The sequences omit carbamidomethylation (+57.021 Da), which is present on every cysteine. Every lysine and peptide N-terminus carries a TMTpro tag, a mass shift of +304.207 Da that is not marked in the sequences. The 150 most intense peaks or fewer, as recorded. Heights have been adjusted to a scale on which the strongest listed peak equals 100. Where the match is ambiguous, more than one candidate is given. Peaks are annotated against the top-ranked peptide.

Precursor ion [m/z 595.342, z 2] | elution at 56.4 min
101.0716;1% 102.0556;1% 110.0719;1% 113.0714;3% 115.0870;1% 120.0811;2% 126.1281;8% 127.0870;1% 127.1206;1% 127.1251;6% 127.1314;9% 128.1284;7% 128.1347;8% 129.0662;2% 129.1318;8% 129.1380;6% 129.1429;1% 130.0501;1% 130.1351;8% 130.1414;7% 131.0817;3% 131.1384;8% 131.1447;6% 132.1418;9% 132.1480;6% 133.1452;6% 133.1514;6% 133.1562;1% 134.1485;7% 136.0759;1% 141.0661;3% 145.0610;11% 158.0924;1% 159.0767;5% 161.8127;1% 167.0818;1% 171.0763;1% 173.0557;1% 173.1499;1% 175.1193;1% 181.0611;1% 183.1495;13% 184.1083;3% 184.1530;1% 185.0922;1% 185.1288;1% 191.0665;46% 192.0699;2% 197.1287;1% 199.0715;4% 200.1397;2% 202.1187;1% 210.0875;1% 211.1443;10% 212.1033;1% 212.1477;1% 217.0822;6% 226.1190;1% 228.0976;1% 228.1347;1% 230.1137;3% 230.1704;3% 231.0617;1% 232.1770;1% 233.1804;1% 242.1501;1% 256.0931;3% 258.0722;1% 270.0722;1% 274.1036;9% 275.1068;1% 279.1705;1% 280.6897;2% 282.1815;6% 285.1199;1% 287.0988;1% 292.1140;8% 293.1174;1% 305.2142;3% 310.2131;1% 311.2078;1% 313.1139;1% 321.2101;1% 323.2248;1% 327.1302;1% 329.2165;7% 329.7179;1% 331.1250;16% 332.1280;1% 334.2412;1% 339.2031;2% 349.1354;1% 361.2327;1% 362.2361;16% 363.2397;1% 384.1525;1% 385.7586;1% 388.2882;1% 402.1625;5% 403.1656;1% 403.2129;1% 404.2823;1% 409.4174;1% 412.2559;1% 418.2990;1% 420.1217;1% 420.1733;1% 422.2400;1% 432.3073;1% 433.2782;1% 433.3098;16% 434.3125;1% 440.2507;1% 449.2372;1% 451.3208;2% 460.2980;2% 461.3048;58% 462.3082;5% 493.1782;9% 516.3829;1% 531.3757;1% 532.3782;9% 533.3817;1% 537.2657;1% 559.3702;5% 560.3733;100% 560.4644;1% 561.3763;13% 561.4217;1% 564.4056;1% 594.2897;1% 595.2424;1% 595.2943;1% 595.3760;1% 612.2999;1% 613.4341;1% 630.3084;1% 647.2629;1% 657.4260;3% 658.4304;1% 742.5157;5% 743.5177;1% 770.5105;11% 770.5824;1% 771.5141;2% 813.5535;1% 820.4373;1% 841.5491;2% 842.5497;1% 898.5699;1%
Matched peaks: {"191.0665": "y2+ +DG", "292.1140": "y3+ +T", "349.1354": "y4+ +G", "420.1733": "y5+ +A", "630.3084": "y7+ +PL", "362.2361": "b1+ +G", "461.3048": "b2+ +V", "560.3733": "b3+ +V", "657.4260": "b4+ +P", "770.5105": "b5+ +L", "841.5491": "b6+ +A", "898.5699": "b7+ +G", "173.0557": "y2-H2O+", "274.1036": "y3-H2O+", "331.1250": "y4-H2O+", "402.1625": "y5-H2O+", "612.2999": "y7-H2O+", "334.2412": "a1+", "433.3098": "a2+", "532.3782": "a3+", "742.5157": "a5+", "813.5535": "a6+", "101.0716": "AG-CO internal", "129.0662": "AG internal", "131.0817": "GT-CO internal", "141.0661": "GT-H2O internal", "159.0767": "GT internal", "183.1495": "PL-CO internal", "185.1288": "LA internal", "197.1287": "VP internal", "199.0715": "TD-H2O internal", "211.1443": "PL internal", "212.1033": "AGT-H2O internal", "217.0822": "TD internal", "230.1137": "AGT internal", "242.1501": "LAG internal", "282.1815": "PLA internal", "310.2131": "VPL internal", "339.2031": "PLAG internal", "440.2507": "PLAGT internal", "305.2142": "cleaved tag", "126.1281": "reporter", "127.1206": "reporter", "127.1251": "reporter", "127.1314": "reporter", "128.1284": "reporter", "128.1347": "reporter", "129.1318": "reporter", "129.1380": "reporter", "129.1429": "reporter", "130.1351": "reporter", "130.1414": "reporter", "131.1384": "reporter", "131.1447": "reporter", "132.1418": "reporter", "132.1480": "reporter", "133.1452": "reporter", "133.1514": "reporter", "133.1562": "reporter", "134.1485": "reporter", "184.1530": "PL-CO internal iso1", "192.0699": "y2+ iso1", "212.1477": "PL internal iso1", "275.1068": "y3-H2O+ iso1", "293.1174": "y3+ iso1", "332.1280": "y4-H2O+ iso1", "363.2397": "b1+ iso1", "403.1656": "y5-H2O+ iso1", "434.3125": "a2+ iso1", "462.3082": "b2+ iso1", "533.3817": "a3+ iso1", "561.3763": "b3+ iso1", "658.4304": "b4+ iso1", "743.5177": "a5+ iso1", "771.5141": "b5+ iso1", "842.5497": "b6+ iso1"}
Putative peptide: GVVPLAGTDG (confidence 99%)
PTMs: only the fixed ones; Molecular formula: C46[13C]7H89N11[15N]2O17; Backbone bonds with an ion: 8 of 9; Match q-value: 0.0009; Observed mass: 1188.669 Da; Peptide ends: one end was not made by the enzyme; Stretches of unproven order: D9-G10

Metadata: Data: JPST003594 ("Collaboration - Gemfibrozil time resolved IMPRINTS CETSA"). The sample derives from Homo sapiens. Conditions of this sample: strain: PC3; fraction: 7. Digestion enzyme: trypsin. Mass spectrometer Q Exactive, fragmentation HCD.